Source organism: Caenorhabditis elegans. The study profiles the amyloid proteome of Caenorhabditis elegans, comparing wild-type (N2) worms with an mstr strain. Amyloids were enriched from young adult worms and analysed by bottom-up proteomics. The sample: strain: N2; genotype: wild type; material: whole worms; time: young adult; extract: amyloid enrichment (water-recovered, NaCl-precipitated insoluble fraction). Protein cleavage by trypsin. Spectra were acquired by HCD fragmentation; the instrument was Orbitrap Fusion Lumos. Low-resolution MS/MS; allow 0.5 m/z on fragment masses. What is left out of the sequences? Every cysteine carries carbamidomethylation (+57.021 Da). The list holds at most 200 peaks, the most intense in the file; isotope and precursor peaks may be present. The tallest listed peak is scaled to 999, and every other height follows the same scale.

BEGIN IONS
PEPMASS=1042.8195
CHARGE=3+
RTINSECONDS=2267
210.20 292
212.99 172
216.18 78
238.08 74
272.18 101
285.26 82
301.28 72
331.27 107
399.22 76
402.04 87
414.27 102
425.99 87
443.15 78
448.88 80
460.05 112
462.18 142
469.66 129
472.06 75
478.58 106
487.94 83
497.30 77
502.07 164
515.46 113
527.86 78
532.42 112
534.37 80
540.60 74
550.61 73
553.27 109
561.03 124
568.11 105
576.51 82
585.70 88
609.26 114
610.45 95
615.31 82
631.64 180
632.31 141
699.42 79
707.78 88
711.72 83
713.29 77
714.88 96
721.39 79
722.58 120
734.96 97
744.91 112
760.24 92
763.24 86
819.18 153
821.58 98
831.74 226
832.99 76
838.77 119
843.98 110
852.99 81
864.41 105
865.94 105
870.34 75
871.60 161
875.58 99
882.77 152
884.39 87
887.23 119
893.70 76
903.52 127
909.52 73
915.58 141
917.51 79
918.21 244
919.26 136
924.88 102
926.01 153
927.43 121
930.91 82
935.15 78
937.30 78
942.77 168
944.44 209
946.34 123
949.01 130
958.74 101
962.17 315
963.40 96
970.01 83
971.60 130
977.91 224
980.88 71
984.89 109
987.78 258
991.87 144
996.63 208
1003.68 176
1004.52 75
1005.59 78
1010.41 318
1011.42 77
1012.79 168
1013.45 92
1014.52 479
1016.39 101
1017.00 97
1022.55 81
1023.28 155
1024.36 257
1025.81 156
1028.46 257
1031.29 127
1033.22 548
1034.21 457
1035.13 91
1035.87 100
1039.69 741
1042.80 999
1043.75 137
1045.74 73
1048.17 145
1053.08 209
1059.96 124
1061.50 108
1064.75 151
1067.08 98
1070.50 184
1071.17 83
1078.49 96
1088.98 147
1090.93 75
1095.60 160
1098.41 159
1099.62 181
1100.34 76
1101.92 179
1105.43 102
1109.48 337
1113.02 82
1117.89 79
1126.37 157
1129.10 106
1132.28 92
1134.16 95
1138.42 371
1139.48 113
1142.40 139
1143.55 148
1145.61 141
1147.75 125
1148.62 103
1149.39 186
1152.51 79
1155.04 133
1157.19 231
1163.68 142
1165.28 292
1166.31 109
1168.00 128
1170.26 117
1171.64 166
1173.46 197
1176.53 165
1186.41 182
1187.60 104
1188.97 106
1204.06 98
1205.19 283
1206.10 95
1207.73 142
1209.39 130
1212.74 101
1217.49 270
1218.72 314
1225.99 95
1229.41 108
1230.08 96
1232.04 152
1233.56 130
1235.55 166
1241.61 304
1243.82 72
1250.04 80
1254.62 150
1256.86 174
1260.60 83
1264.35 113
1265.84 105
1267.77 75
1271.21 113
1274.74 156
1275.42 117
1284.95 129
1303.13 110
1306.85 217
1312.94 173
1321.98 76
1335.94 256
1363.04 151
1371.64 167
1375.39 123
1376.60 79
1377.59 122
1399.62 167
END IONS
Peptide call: none found